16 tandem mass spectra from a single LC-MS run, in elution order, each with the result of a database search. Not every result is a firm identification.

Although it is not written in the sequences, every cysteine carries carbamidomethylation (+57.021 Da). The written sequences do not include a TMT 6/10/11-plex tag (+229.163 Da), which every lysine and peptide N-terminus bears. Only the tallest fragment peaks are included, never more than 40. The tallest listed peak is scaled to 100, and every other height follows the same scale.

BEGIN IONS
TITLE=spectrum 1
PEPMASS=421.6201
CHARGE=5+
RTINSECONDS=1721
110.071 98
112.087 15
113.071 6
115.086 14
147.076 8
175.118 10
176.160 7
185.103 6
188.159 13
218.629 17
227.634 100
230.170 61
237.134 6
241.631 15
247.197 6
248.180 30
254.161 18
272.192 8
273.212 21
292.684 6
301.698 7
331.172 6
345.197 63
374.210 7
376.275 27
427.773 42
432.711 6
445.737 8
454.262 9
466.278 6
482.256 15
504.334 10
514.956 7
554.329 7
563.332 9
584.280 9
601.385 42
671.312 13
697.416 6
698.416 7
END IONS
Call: DHSSSRPSS(+79.97)PRPQK 0.50 / DHS(+79.97)SSRPSSPRPQK 0.20 / DHSS(+79.97)SRPSSPRPQK 0.15 / DHSSS(+79.97)RPSSPRPQK 0.10
Positional isomers that this scan does not fully resolve.
Marked peaks for the leading candidate: 110.071: immonium H; 112.087: immonium R-NH3; 230.170: intact tag; 241.631: b2++; 254.161: int(RP); 292.684: y3-NH3++; 331.172: int(SSR); 345.197: b1+; 376.275: y1+; 427.773: y5++; 454.262: a2+; 482.256: b2+; 504.334: y2+; 554.329: y8-H3PO4++; 601.385: y3+

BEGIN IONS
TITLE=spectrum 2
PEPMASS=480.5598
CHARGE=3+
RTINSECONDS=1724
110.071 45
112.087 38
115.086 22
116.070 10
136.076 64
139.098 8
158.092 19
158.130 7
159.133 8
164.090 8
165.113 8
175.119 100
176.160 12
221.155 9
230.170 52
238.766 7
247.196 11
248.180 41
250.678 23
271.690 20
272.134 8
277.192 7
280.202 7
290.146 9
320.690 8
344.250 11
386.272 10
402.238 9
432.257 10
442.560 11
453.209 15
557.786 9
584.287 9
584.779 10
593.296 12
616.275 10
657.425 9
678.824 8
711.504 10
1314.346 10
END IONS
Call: RRDS(+79.97)YYDR 0.98
Marked peaks: 112.087: immonium R-NH3; 136.076: immonium Y; 158.092: y1-NH3+; 175.119: y1+; 230.170: intact tag; 271.690: b2++; 272.134: y2-H2O+; 290.146: y2+; 320.690: b3-NH3++; 386.272: b1+; 453.209: y3+; 584.287: b7-H3PO4++; 616.275: y4+

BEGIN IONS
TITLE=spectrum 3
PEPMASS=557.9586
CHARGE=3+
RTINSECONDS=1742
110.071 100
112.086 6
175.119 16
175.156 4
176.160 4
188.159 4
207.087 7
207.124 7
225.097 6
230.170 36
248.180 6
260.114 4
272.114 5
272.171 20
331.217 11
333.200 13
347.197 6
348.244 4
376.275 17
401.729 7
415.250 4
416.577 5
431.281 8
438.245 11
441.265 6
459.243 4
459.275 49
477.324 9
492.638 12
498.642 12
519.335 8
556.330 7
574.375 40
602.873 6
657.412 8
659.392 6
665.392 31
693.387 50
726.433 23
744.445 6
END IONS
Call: TQPHHST(+79.97)PTK 0.98
Marked peaks: 110.071: immonium H; 207.087: int(HS-H2O); 225.097: int(HS); 230.170: intact tag; 331.217: b1+; 347.197: b4++; 376.275: y1+; 431.281: a2+; 441.265: b2-H2O+; 459.243: b6++; 459.275: b2+; 477.324: y2+; 556.330: b3+; 574.375: y3+; 657.412: y4-H3PO4+; 665.392: a4+; 693.387: b4+; 744.445: y5-H3PO4+

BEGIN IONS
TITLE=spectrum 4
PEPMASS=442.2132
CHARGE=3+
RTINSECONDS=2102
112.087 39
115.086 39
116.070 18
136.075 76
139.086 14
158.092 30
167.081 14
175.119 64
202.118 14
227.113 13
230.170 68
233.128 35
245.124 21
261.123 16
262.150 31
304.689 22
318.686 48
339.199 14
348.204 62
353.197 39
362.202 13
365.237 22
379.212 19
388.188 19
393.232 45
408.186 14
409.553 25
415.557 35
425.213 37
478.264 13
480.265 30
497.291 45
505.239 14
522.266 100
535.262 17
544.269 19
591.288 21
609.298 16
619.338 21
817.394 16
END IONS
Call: YSRS(+79.97)PYSR 0.99
Marked peaks: 112.087: immonium R-NH3; 136.075: immonium Y; 158.092: y1-NH3+; 175.119: y1+; 230.170: intact tag; 233.128: int(PY-CO); 245.124: y2-NH3+; 261.123: int(PY); 262.150: y2+; 318.686: b3++; 353.197: b4-H3PO4++; 365.237: a1+; 393.232: b1+; 408.186: y3-NH3+; 409.553: precursor-H3PO4+++; 425.213: y3+; 480.265: b2+; 505.239: y4-NH3+; 522.266: y4+; 591.288: y5-H3PO4+; 619.338: b3-NH3+

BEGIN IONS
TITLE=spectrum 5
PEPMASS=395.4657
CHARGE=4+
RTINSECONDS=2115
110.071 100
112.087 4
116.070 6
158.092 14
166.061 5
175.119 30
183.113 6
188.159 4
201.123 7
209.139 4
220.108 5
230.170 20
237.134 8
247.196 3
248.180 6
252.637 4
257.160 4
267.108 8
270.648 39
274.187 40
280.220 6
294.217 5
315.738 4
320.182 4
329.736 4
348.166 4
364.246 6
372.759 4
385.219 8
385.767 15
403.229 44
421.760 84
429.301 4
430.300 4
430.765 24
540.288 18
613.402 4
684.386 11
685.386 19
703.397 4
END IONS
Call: KAS(+79.97)DVHEVR 0.99
Marked peaks: 110.071: immonium H; 112.087: immonium R-NH3; 158.092: y1-NH3+; 175.119: y1+; 209.139: int(VH-CO); 230.170: intact tag; 237.134: int(VH); 257.160: y2-NH3+; 267.108: int(HE); 270.648: y4++; 274.187: y2+; 294.217: b1++; 320.182: y5++; 329.736: b2++; 364.246: b3-H3PO4++; 385.219: y3-H2O+; 403.229: y3+; 421.760: b4-H3PO4++; 540.288: y4+

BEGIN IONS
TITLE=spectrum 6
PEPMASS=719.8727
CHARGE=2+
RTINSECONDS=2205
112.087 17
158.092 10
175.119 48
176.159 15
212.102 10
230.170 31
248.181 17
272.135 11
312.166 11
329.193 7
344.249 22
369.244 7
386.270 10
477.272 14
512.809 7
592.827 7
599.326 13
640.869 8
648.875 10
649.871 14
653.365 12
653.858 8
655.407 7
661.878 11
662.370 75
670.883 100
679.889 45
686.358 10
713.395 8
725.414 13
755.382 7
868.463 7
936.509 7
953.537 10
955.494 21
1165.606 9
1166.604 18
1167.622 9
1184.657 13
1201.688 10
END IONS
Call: RSIS(+79.97)SPNVNR 0.90 / RSISS(+79.97)PNVNR 0.10
Positional isomers that this scan does not fully resolve.
Marked peaks for the leading candidate: 112.087: immonium R-NH3; 158.092: y1-NH3+; 175.119: y1+; 230.170: intact tag; 272.135: y2-NH3+; 386.270: b1+; 477.272: b7-H3PO4++; 599.326: y5+; 655.407: b4-H3PO4+; 670.883: precursor-H3PO4++; 686.358: y6+; 755.382: y7-H3PO4+; 868.463: y8-H3PO4+; 953.537: b7-H3PO4+; 955.494: y9-H3PO4+

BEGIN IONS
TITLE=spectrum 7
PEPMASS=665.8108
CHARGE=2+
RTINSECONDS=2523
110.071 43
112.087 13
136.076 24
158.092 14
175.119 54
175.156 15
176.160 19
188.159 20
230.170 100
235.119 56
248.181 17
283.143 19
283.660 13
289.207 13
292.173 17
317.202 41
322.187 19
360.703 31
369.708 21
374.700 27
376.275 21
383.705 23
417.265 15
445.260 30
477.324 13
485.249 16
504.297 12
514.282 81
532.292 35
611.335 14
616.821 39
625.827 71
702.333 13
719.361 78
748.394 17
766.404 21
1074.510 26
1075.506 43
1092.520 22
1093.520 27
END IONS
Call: SQS(+79.97)PHYFR 0.99
Marked peaks: 110.071: immonium H; 112.087: immonium R-NH3; 136.076: immonium Y; 158.092: y1-NH3+; 175.119: y1+; 230.170: intact tag; 235.119: int(PH); 289.207: a1+; 317.202: b1+; 322.187: y2+; 374.700: b5-H3PO4++; 417.265: a2+; 445.260: b2+; 485.249: y3+; 514.282: b3-H3PO4+; 611.335: b4-H3PO4+; 616.821: precursor-H3PO4++; 702.333: y5-NH3+; 719.361: y5+; 748.394: b5-H3PO4+

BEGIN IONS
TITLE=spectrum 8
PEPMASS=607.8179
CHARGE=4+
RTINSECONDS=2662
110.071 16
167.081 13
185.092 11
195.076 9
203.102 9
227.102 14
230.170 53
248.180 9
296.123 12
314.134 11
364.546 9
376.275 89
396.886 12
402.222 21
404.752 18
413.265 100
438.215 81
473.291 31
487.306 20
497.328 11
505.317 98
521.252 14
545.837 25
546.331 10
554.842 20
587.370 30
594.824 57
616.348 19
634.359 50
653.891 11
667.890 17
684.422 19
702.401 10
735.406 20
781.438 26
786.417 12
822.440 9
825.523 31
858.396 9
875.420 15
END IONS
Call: RSRLT(+79.97)PVSPESSSTEEK 0.85 / RS(+79.97)RLTPVSPESSSTEEK 0.10
Positional isomers that this scan does not fully resolve.
Marked peaks for the leading candidate: 167.081: int(SP-H2O); 185.092: int(SP); 227.102: int(PE); 230.170: intact tag; 296.123: int(SPE-H2O); 314.134: int(SPE); 376.275: y1+; 413.265: b5-H3PO4++; 487.306: y2-H2O+; 505.317: y2+; 554.842: b8-H3PO4++; 594.824: b8-H2O++; 616.348: y3-H2O+; 634.359: y3+; 667.890: b10-H3PO4++; 735.406: y4+; 822.440: y5+; 825.523: b5-H3PO4+

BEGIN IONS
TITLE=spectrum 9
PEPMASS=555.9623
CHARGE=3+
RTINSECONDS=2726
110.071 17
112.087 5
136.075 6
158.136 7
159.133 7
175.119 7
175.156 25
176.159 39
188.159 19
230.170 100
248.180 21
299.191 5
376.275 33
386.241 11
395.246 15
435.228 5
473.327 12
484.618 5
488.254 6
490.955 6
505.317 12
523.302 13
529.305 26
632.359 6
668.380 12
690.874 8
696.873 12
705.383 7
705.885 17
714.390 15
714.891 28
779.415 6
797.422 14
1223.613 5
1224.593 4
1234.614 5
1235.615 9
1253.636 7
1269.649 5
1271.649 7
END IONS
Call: S(+79.97)KDEYEK 0.99
Marked peaks: 136.075: immonium Y; 230.170: intact tag; 376.275: y1+; 386.241: b3-H3PO4++; 435.228: b3++; 505.317: y2+; 523.302: precursor-H3PO4+++; 668.380: y3+; 779.415: y4-H2O+; 797.422: y4+

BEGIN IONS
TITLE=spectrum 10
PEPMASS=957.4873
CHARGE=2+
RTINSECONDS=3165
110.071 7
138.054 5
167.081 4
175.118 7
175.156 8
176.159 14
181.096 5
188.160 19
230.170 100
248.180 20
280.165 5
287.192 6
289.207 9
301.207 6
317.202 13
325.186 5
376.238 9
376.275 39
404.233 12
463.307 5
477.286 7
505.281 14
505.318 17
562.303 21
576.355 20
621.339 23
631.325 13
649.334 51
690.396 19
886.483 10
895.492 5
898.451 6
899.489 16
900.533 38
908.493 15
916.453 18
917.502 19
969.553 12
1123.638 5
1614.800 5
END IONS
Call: SSTGSPTS(+79.97)PLNAEK 0.95
Marked peaks: 230.170: intact tag; 289.207: a1+; 317.202: b1+; 325.186: int(PLN); 376.238: a2+; 376.275: y1+; 404.233: b2+; 477.286: a3+; 505.281: b3+; 505.318: y2+; 562.303: b4+; 576.355: y3+; 621.339: a5+; 631.325: b5-H2O+; 649.334: b5+; 690.396: y4+; 900.533: y6+; 908.493: precursor-H3PO4++; 916.453: b8-H3PO4+; 969.553: y7-H3PO4+

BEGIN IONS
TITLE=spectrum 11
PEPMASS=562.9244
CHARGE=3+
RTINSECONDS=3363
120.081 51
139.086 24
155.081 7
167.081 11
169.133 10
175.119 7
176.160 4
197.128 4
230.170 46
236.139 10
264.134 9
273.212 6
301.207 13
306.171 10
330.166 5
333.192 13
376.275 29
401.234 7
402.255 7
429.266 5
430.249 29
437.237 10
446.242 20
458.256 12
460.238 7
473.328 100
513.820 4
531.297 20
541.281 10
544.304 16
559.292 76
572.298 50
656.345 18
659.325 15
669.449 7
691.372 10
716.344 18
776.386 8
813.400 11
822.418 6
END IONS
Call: GGGGNFGPGPGS(+79.97)NFR 0.99
Marked peaks: 120.081: immonium F; 175.119: y1+; 230.170: intact tag; 330.166: y6-H3PO4++; 401.234: b3+; 458.256: b4+; 544.304: a5+; 572.298: b5+; 659.325: y6-H3PO4+; 716.344: y7-H3PO4+; 776.386: b7+; 813.400: y8-H3PO4+

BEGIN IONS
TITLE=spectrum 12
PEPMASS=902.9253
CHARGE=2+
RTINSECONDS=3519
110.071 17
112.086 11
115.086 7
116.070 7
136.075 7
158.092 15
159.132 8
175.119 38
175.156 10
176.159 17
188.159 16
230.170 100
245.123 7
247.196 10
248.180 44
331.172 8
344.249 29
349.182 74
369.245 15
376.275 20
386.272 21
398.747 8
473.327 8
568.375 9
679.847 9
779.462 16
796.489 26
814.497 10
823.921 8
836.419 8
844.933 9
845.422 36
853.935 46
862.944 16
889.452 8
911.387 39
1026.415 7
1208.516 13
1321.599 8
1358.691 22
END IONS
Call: RLS(+79.97)LDSSCLDSSR 0.99
Marked peaks: 112.086: immonium R-NH3; 158.092: y1-NH3+; 175.119: y1+; 230.170: intact tag; 245.123: y2-NH3+; 331.172: y3-H2O+; 349.182: y3+; 386.272: b1+; 568.375: b3-H3PO4+; 679.847: b10-H3PO4++; 796.489: b5-H3PO4+; 853.935: precursor-H3PO4++; 911.387: y8+; 1026.415: y9+; 1208.516: y11-H3PO4+; 1321.599: y12-H3PO4+; 1358.691: b10-H3PO4+

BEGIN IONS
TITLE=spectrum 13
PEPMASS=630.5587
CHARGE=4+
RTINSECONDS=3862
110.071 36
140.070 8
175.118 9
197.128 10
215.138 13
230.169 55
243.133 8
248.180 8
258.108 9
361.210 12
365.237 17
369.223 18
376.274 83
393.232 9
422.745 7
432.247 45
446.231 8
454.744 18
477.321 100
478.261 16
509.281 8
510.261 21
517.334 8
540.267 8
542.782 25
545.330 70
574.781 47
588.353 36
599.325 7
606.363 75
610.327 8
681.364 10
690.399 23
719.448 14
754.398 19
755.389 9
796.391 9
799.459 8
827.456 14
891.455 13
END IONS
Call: YM(+15.99)LTHQELAS(+79.97)DGEIETK 0.99
Marked peaks: 110.071: immonium H; 197.128: int(LT-H2O); 215.138: int(LT); 230.169: intact tag; 243.133: int(EL); 258.108: int(QE); 365.237: a1+; 376.274: y1+; 393.232: b1+; 446.231: b5++; 477.321: y2+; 510.261: b6++; 540.267: b2+; 574.781: b7++; 588.353: y3-H2O+; 606.363: y3+; 690.399: b4-CH4SO+; 719.448: y4+; 754.398: b4+; 827.456: b5-CH4SO+; 891.455: b5+

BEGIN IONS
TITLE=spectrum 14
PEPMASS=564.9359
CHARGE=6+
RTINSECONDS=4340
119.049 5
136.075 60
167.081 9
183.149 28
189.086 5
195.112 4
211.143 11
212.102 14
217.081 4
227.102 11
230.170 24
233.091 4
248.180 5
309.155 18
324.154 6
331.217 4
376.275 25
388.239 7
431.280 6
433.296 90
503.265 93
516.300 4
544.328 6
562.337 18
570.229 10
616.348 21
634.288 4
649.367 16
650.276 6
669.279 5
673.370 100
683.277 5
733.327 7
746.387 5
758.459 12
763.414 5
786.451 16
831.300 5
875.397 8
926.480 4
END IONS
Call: TGDLGIPPNPEDRS(+79.97)PS(+79.97)PEPIYNSEGK 0.85 / another sequence or form 0.15
Marked peaks: 136.075: immonium Y; 183.149: int(IP-CO); 189.086: int(SE-CO); 195.112: int(PP); 211.143: int(IP); 212.102: int(PN); 217.081: int(SE); 227.102: int(PE); 230.170: intact tag; 309.155: int(PPN); 324.154: int(PEP); 331.217: b1+; 376.275: y1+; 388.239: b2+; 433.296: y2+; 503.265: b3+; 544.328: y3-H2O+; 562.337: y3+; 616.348: b4+; 649.367: y4+; 650.276: int(PPNPED); 673.370: b5+; 746.387: y5-NH3+; 758.459: a6+; 763.414: y5+; 786.451: b6+; 926.480: y6+

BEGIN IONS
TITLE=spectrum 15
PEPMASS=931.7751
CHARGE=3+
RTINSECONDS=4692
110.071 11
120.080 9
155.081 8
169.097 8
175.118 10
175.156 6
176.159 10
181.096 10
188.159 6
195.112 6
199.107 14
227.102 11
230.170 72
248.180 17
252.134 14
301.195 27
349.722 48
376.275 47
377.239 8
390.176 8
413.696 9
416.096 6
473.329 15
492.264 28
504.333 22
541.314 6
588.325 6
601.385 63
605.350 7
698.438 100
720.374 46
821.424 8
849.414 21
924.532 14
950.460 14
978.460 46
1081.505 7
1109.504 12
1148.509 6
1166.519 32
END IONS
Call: FDLDEEMGPPGSS(+79.97)PTPEPPQK 0.45 / FDLDEEMGPPGSSPT(+79.97)PEPPQK 0.45 / FDLDEEMGPPGS(+79.97)SPTPEPPQK 0.10
Positional isomers that this scan does not fully resolve.
Marked peaks for the leading candidate: 120.080: immonium F; 155.081: int(GP); 181.096: int(PT-H2O); 195.112: int(PP); 199.107: int(PT); 227.102: int(PE); 230.170: intact tag; 252.134: int(GPP); 301.195: y3++; 349.722: y4++; 376.275: y1+; 377.239: b1+; 492.264: b2+; 504.333: y2+; 601.385: y3+; 605.350: b3+; 698.438: y4+; 720.374: b4+; 821.424: a5+; 849.414: b5+; 924.532: y6+; 950.460: a6+; 978.460: b6+; 1081.505: a7+; 1109.504: b7+; 1148.509: b8-H2O+; 1166.519: b8+

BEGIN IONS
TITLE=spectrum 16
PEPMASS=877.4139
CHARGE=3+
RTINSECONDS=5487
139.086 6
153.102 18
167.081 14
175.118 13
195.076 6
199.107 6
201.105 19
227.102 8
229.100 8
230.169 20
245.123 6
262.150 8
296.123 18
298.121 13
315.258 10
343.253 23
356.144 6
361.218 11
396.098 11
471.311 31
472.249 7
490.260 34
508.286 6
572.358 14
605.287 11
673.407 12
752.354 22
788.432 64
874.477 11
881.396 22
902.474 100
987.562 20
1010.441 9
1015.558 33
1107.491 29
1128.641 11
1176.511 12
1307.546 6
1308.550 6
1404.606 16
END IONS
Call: LQTTDNLLPMS(+79.97)PEEFDEVSR 0.99
Marked peaks: 175.118: y1+; 199.107: int(PE-CO); 201.105: int(PM-CO); 227.102: int(PE); 229.100: int(PM); 230.169: intact tag; 245.123: y2-NH3+; 262.150: y2+; 315.258: a1+; 343.253: b1+; 356.144: int(PEE); 361.218: y3+; 396.098: int(PMS(+79.97)); 471.311: b2+; 472.249: y4-H2O+; 490.260: y4+; 572.358: b3+; 605.287: y5+; 673.407: b4+; 752.354: y6+; 788.432: b5+; 874.477: a6+; 881.396: y7+; 902.474: b6+; 987.562: a7+; 1010.441: y8+; 1015.558: b7+; 1107.491: y9+; 1128.641: b8+; 1176.511: y10-H3PO4+; 1307.546: y11-H3PO4+; 1308.550: y11-H3PO4+ iso1; 1404.606: y12-H3PO4+

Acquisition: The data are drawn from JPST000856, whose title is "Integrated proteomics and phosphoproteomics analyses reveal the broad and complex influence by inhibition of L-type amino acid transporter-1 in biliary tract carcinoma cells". This sample is of Homo sapiens origin. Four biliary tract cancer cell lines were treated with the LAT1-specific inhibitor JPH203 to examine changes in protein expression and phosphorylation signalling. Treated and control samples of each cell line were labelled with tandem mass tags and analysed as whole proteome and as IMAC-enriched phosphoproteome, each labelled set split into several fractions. Experimental condition: strain: KKU-213; material: biliary tract cancer cells; extract: IMAC phosphopeptide enrichment. The digesting enzyme was trypsin. Spectra were acquired on Q Exactive.